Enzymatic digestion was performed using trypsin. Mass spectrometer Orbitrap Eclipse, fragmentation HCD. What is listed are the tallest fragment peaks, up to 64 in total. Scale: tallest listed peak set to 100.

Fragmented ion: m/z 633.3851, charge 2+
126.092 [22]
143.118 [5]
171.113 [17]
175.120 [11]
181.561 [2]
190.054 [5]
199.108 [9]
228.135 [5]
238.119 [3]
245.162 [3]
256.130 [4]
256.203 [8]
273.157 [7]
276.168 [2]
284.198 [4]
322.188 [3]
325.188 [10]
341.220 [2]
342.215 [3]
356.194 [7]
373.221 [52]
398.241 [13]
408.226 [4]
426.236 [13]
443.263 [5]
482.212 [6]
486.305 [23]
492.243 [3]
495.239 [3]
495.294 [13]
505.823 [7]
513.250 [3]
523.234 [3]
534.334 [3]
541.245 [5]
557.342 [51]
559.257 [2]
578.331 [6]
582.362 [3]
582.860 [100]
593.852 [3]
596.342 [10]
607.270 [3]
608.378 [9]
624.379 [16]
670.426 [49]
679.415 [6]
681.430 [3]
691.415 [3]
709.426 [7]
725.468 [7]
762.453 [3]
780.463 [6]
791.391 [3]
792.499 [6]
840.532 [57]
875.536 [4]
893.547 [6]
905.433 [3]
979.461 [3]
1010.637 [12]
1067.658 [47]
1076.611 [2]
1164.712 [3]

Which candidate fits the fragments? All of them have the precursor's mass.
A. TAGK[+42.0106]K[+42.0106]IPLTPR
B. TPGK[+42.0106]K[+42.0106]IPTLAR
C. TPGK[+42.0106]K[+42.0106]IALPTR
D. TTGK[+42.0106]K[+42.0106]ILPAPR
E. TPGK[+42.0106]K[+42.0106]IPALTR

Answer: C
Totals of matched b and y ions: 8 for A, 15 for B, 20 for C, 3 for D and 16 for E.

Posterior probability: 0.90
Peaks accounted for:
| m/z | ion |
|---|---|
| 175.12 | y1 |
| 276.17 | y2 |
| 373.22 | y3 |
| 486.31 | y4 |
| 557.34 | y5 |
| 670.43 | y6 |
| 840.53 | y7 |
| 1010.64 | y8 |
| 505.82 | y8 2+ |
| 1067.66 | y9 |
| 534.33 | y9 2+ |
| 1164.71 | y10 |
| 582.86 | y10 2+ |
| 199.11 | b2 |
| 256.13 | b3 |
| 426.24 | b4 |
| 596.34 | b5 |
| 709.43 | b6 |
| 780.46 | b7 |
| 893.55 | b8 |
| 356.19 | y3-NH3 |
| 238.12 | b3-H2O |
| 408.23 | b4-H2O |
| 578.33 | b5-H2O |
| 691.42 | b6-H2O |
| 762.45 | b7-H2O |
| 875.54 | b8-H2O |
| 171.11 | a2 |
| 228.14 | a3 |
| 398.24 | a4 |
| 681.43 | a6 |
| 624.38 | precursor-H2O 2+ |
| 256.20 | int K[+42.0106]I-CO |
| 284.20 | int K[+42.0106]I |
| 325.19 | int PGK[+42.0106] |
| 341.22 | int K[+42.0106]K[+42.0106] |
| 495.29 | int PGK[+42.0106]K[+42.0106] |
| 608.38 | int PGK[+42.0106]K[+42.0106]I |
| 679.42 | int PGK[+42.0106]K[+42.0106]IA |
| 126.09 | imm. K(ac)-NH3 |
| 143.12 | imm. K(ac) |